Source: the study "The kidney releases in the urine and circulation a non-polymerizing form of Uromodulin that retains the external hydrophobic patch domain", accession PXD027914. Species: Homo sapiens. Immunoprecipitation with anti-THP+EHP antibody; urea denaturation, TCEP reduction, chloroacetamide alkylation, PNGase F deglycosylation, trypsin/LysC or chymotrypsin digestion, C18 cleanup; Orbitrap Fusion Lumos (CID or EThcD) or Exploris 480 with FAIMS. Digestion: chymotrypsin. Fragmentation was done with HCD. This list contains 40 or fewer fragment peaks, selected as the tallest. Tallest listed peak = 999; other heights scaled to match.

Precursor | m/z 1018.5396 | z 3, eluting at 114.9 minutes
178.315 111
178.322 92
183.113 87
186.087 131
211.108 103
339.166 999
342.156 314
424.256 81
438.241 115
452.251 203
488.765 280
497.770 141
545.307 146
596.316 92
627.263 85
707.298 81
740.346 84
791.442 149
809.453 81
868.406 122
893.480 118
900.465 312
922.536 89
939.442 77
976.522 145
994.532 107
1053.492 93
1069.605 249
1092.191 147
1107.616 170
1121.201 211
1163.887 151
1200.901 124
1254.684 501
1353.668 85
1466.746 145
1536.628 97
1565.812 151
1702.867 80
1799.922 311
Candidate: GQPKANPTVTLFPPSSEELQANKATLVCL
P(correct): 90%
Modifications: none; Formula: C135H221N35O43S; Monoisotopic mass: 3052.5903 Da; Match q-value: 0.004; Measured neutral mass: 3052.597 Da; Residues the ladder does not order: G1-Q2, P3-N6, P7-V9, P14-L29
Peak labels: 186.087 is b2, 438.241 is b9-H2O(2+), 488.765 is b10-H2O(2+), 497.770 is b10(2+), 545.307 is b11-H2O(2+), 596.316 is b6, 627.263 is int. PPSSEE, 893.480 is b9, 900.465 is y17(2+), 976.522 is b10-H2O, 994.532 is b10, 1107.616 is b11, 1254.684 is b12, 1702.867 is y16, 1799.922 is y17